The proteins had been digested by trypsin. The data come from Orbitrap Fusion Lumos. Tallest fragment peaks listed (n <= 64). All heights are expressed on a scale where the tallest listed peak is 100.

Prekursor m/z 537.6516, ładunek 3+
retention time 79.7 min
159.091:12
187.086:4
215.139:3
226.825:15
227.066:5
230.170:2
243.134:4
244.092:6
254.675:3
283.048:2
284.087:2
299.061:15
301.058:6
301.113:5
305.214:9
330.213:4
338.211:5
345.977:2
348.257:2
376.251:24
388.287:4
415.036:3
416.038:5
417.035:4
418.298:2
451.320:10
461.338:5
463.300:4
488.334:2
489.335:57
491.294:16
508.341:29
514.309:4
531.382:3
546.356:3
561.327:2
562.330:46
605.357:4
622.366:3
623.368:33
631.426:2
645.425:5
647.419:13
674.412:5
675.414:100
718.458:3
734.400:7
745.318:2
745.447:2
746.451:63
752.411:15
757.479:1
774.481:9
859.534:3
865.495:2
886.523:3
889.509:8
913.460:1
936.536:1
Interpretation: [+304.2071]-WALALEDGK[+304.2071] (confidence 0.99)
Calculated mass: 1609.9325 Da
Error: +0.3 ppm
Backbone bonds with an ion: 8 of 8
Observed mass: 1609.933 Da
Peak annotations:
immonium W: 159.091
internal-LE-CO: 215.139
internal-LE: 243.134
y2++: 254.675
tag ion: 305.214
y1: 451.320
a1: 463.300
b1: 491.294
y2: 508.341
b2: 562.330
y3-H2O: 605.357
y3: 623.368
a3: 647.419
b3: 675.414
a4: 718.458
y4-H2O: 734.400
b4: 746.451
y4: 752.411
b5: 859.534
y5: 865.495
y6: 936.536